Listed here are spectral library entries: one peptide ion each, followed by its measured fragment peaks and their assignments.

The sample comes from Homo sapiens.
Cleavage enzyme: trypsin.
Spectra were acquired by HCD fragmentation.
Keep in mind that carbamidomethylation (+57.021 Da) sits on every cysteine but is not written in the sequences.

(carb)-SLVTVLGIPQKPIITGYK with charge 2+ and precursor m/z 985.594
136.076 50 immonium Y
138.055 34
147.114 28 y1
159.092 50
169.097 23
183.151 28 internal-IP-CO
187.108 22
204.086 27
211.145 24 internal-IP
212.103 27
226.119 152 b2-H2O
244.130 108 b2
270.111 27
297.154 29
302.199 23
343.198 142 b3
354.216 59 internal-PQK
367.196 35 y3
426.234 300 b4-H2O
444.244 166 b4
447.714 27
468.244 50 y4
525.302 493 b5-H2O
543.315 117 b5
564.351 31 internal-PQKPI
572.839 41 y10²⁺
618.593 27
656.403 171 b6
667.297 31
677.436 57 internal-PQKPII
713.416 169 b7
714.430 53 y13²⁺
751.359 94
770.490 89
772.364 36
779.178 32
781.392 47
782.641 36
791.470 159 y7
818.897 45
842.914 32
853.415 31
874.433 31
889.467 34
951.495 34
998.578 51
1004.481 35
1004.841 42
1031.517 43
1057.482 43
1096.535 43
1118.530 35
1141.551 39
1144.676 999 y10
1150.591 54
1178.594 41
1195.609 50
1206.563 54
1257.754 54 y11
1306.633 41
1314.783 354 y12
1427.863 205 y13
1527.921 46
1627.971 97 y15
Confidence in the match: 0.99

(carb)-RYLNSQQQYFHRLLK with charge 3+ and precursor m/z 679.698
147.113 455 y1
200.114 229 b1
223.156 761
251.150 994
258.108 260
315.130 775
331.198 509
338.680 248
339.174 200 b5²⁺
386.168 422
455.190 316
459.256 231
476.264 399 b3
489.302 355
529.384 271 y4
554.260 271
575.824 520
576.323 638
584.343 185
590.305 630 b4
593.634 229
608.327 238 y9-NH3²⁺
627.340 281
631.327 176
637.844 203
665.368 281
666.445 615 y5
668.349 218
670.344 254
671.334 287
674.024 732 precursor-NH3³⁺
677.337 505 b5
689.369 564
717.383 187
751.065 317
751.401 582
784.089 248
788.441 789
789.431 220
805.394 840 b6
810.471 335
813.511 725 y6
817.777 223
832.910 222 b12²⁺
850.122 515
887.504 341
917.434 186
925.429 203
933.452 495 b7
945.989 228 b14²⁺
946.490 294 b14²⁺ 13C
974.533 797
976.574 977 y7
978.496 385
1061.517 293 b8
1087.590 232 y8-NH3
1088.570 289
1089.532 359
1104.623 646 y8
1106.557 999
1217.615 356
1219.638 359
1220.650 510
1232.684 207 y9
Confidence in the match: 0.99

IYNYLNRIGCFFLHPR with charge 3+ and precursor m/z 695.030
159.092 37
175.119 38 y1
177.112 24
233.092 24
249.160 518 a2
250.120 53 internal-YN-CO
255.145 33 y2-NH3
272.172 147 y2
277.155 155 b2
278.113 95 internal-YN
283.174 14
366.209 21
391.197 135 b3
409.230 92 y3
441.178 30 internal-YNY
509.243 20
522.315 86 y4
526.266 22
650.363 25
650.613 22
651.131 26
651.846 27 y10²⁺
661.335 35
666.364 34
666.615 52
669.385 92 y5
700.861 21
708.870 196 y11²⁺
731.412 66
756.901 13 y12-NH3²⁺
757.397 29
763.324 34
765.412 317 y12²⁺
781.152 13
781.401 26
815.768 21
816.454 77 y6
838.430 12 y13-NH3²⁺
839.440 23
846.944 349 y13²⁺
851.942 12
855.431 12
878.339 42
895.458 124 y14-NH3²⁺
903.966 999 y14²⁺
909.452 41
909.959 55
919.470 13 b7-H2O
937.492 30 b7
976.492 33 y7
976.989 85 y15-NH3²⁺
977.486 137 y15-NH3²⁺ 13C
985.497 399 y15²⁺
990.983 29
991.471 60
1033.502 121 y8
1048.447 69
1107.610 12
1146.594 57 y9
1234.536 30
1268.617 13
1285.659 21 y10-NH3
1398.710 31
1535.758 26
Confidence in the match: 0.99

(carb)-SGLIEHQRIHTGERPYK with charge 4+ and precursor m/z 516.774
143.118 143
147.113 235 y1
170.056 133 b2-H2O
199.180 156
215.139 97
240.133 207
258.145 310
260.195 154
273.154 152 a3
301.149 158 b3
371.227 113
442.545 99
470.005 168 y15⁴⁺
470.256 129 y15⁴⁺ 13C
474.330 547
484.510 159
502.262 151
505.706 112
506.024 252
506.272 308
507.940 467 y12³⁺
508.272 490 y12³⁺ 13C
508.599 167
512.261 191
512.514 136 precursor-NH3⁴⁺
512.768 236 precursor-NH3⁴⁺ 13C
514.562 115
538.950 186
539.277 200
544.950 277
545.284 324
546.280 132
550.956 450 y13³⁺
551.952 134
566.279 137
571.795 59
582.643 322
582.977 406
588.648 999 y14³⁺
589.968 114
602.980 148
620.663 58
626.342 264 y15³⁺
628.839 107 y10²⁺
629.336 131 y10²⁺ 13C
639.337 117
639.679 210
640.000 166 b16³⁺
645.350 771 y16³⁺
664.337 59
684.361 117 y11-NH3²⁺
692.875 437 y11²⁺
697.352 117
722.354 91
749.395 222 y6
752.891 129 y12-NH3²⁺
753.373 125
761.405 417 y12²⁺
761.904 475 y12²⁺ 13C
817.411 146 y13-NH3²⁺
825.926 351 y13²⁺
826.429 424 y13²⁺ 13C
850.440 290 y7
882.463 163 y14²⁺
Confidence in the match: 0.99

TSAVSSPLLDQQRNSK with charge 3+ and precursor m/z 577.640
120.081 50
129.102 523 y1-H2O
130.087 55 y1-NH3
131.082 50 internal-SA-CO
136.076 115
143.082 116
143.118 138 internal-AV-CO
147.113 92 y1
159.077 53 internal-SA
161.092 350 a2
171.076 399 b2-H2O
171.112 100 internal-AV
183.149 75 internal-PL-CO
189.087 248 b2
211.144 107 internal-PL
242.113 493 b3-H2O
242.186 63
244.165 72
249.160 49
254.113 47
258.145 50 internal-SAV
260.124 258 b3
331.198 89
348.188 47 y3
360.179 52
385.209 55 internal-SSPL
439.254 103 internal-PLLD
494.761 86 y8²⁺
504.287 67 y4
517.346 75
534.314 117
590.824 79 y10-H2O²⁺
591.319 120 y10-NH3²⁺
599.831 836 y10²⁺
632.343 46 y5
643.348 330 y11²⁺
646.392 117
677.856 52 y12-H2O²⁺
678.360 101
686.863 999 y12²⁺
699.312 95
736.398 408 y13²⁺
743.386 55 b8
759.475 75
760.401 296 y6
763.409 52 y14-NH3²⁺
771.915 510 y14²⁺
784.461 46
815.440 107
858.419 75
860.414 93
875.432 425 y7
888.519 92
910.399 120
911.396 542
913.391 89
942.459 70
943.457 71
971.503 85 b10
988.517 296 y8
1101.599 72 y9
1181.634 47 y10-NH3
1198.656 335 y10
1372.723 80 y12
Confidence in the match: 0.99